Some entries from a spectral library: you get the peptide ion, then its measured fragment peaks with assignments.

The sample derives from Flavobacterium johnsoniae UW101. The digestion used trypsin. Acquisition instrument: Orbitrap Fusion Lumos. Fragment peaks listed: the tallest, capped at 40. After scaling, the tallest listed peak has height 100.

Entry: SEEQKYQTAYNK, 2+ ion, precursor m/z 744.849
129.10; 100 (y1-H2O)
887.42; 80 (y7)
261.16; 71 (y2)
217.08; 66 (b2)
1015.52; 60 (y8)
189.09; 55 (a2)
424.22; 42 (y3)
596.30; 39 (y5)
147.11; 37 (y1)
724.36; 37 (y6)
346.12; 35 (b3)
136.08; 34 (imm. Y)
226.12; 33
244.13; 30 (y2-NH3)
736.34; 27 (precursor-NH3^2+)
178.21; 25
1065.48; 24 (b9)
765.34; 23 (b6)
243.14; 22 (y2-H2O)
627.81; 21 (y10-H2O^2+)
258.11; 20 (EQ internal)
295.03; 19
240.14; 19
474.18; 19 (b4)
932.66; 19
1456.87; 19
911.60; 18
459.59; 18
363.15; 17
226.14; 17
240.10; 16 (EQ-H2O internal)
233.41; 16
209.09; 16
457.50; 16
171.08; 15
339.90; 15
216.09; 14
212.07; 14
369.18; 13
138.77; 13
How sure: 99%

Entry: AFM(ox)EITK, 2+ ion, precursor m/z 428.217
120.08; 100 (imm. F)
191.12; 78 (a2)
637.32; 41 (y5)
573.32; 31 (y5-CH4SO)
248.16; 26 (y2)
129.10; 23 (y1-H2O)
277.09; 22 (M(ox)E internal)
130.09; 19 (y1-NH3)
490.29; 18 (y4)
147.11; 18 (y1)
390.17; 18 (M(ox)EI internal)
361.24; 15 (y3)
219.11; 13 (b2)
214.09; 13
392.70; 12 (y6^2+)
295.11; 12 (FM(ox) internal)
720.39; 9 (y6-CH4SO)
110.07; 8
230.15; 7 (y2-H2O)
346.65; 7
491.39; 7
424.15; 7 (FM(ox)E internal)
175.12; 7
175.11; 7
527.16; 7
213.09; 7
221.30; 6
202.37; 6
177.84; 6
136.08; 6
153.69; 6
186.45; 6
144.38; 5
126.90; 5
117.71; 4
How sure: 99%

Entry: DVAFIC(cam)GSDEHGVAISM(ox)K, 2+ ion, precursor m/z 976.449
286.14; 100 (b3)
215.10; 62 (b2)
433.21; 37 (b4)
1342.61; 36 (y13-CH4SO)
187.11; 26 (a2)
1182.57; 24 (y12-CH4SO)
381.18; 23 (y3)
1406.60; 21 (y13)
657.39; 21 (y7-CH4SO)
1246.57; 18 (y12)
913.35; 17
317.18; 17 (y3-CH4SO)
1026.43; 16
933.48; 15
1455.69; 13 (y14-CH4SO)
1456.68; 12
565.30; 12 (y5)
858.45; 12 (y8)
842.31; 11
219.11; 11 (AF internal)
704.31; 10
743.24; 10
405.21; 10 (a4)
753.31; 10
1520.69; 10
802.38; 10
928.48; 9
501.30; 9 (y5-CH4SO)
1458.64; 9 (b14)
546.29; 9 (b5)
1247.10; 9
1139.51; 9
944.45; 9 (precursor-CH4SO^2+)
1033.24; 8
1457.71; 8
191.12; 8 (AF-CO internal)
1658.74; 8 (b16)
1131.98; 8
925.74; 8
978.56; 8
How sure: 99%

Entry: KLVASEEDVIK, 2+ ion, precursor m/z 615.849
129.10; 100 (y1-H2O)
989.51; 83 (y9)
890.45; 43 (y8)
1102.59; 35 (y10)
147.11; 27 (y1)
872.43; 24 (b8)
819.41; 20 (y7)
631.26; 20
972.50; 14 (b9 M+1)
242.19; 13 (b2)
971.50; 13 (b9)
197.16; 13
412.29; 12 (b4)
130.09; 11 (y1-NH3)
820.40; 10
183.15; 10
224.18; 9 (b2-H2O)
603.33; 9 (y5)
815.44; 9
185.16; 9
341.25; 9 (b3)
225.16; 9 (b2-NH3)
260.20; 8 (y2)
359.26; 8 (y3)
327.14; 7
129.10; 7
271.88; 7
744.34; 7
487.85; 6
328.31; 6
446.83; 6
203.36; 6
208.78; 6
424.05; 6
388.94; 6
234.43; 6
368.37; 6
398.71; 6
254.24; 6
352.50; 6
How sure: 99%

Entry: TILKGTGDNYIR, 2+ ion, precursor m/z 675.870
895.42; 100 (y8)
129.10; 66
187.14; 51 (a2)
1023.52; 36 (y9)
215.14; 35 (b2)
1136.60; 27 (y10)
512.26; 26 (y9^2+)
136.08; 16 (imm. Y)
838.41; 15 (y7)
242.19; 15 (LK internal)
175.12; 15 (y1)
568.81; 14 (y10^2+)
147.11; 11
643.31; 11
565.31; 10 (y4)
775.41; 9
303.21; 9
737.36; 8 (y6)
216.10; 7 (GTG internal)
187.15; 6
559.80; 6 (y10-H2O^2+)
502.25; 6
688.37; 6
328.22; 6 (b3)
173.13; 6
207.11; 6
812.46; 5
824.44; 5
130.09; 5
458.25; 5
258.14; 5
994.42; 5
201.12; 5
615.38; 5
129.10; 5
248.16; 4
1128.75; 4
666.35; 4
497.71; 4
302.47; 4
How sure: 99%